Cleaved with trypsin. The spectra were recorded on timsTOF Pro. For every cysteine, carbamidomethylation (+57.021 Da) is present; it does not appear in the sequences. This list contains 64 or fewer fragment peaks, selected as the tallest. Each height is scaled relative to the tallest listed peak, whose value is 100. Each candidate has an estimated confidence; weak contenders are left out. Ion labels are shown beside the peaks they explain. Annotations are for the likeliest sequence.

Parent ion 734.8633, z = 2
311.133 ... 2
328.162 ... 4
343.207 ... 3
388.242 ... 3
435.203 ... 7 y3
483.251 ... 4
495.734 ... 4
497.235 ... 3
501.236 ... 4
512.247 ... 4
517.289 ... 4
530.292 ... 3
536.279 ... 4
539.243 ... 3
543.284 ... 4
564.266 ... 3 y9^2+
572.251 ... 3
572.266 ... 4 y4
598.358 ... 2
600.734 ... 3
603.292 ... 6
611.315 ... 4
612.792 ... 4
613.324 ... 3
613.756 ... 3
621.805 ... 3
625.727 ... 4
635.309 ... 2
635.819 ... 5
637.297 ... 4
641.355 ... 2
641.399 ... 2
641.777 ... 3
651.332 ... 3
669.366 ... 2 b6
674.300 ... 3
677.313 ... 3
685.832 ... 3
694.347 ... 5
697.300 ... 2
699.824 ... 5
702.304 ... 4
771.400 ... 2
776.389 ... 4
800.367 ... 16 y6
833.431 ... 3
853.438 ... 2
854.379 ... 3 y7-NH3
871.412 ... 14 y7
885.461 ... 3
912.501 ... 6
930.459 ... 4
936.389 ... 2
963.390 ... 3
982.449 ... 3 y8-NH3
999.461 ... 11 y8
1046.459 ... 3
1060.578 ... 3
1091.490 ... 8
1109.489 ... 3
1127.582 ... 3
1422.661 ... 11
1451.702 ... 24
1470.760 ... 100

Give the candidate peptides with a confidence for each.
1) VELQQAVEHMER (near certain)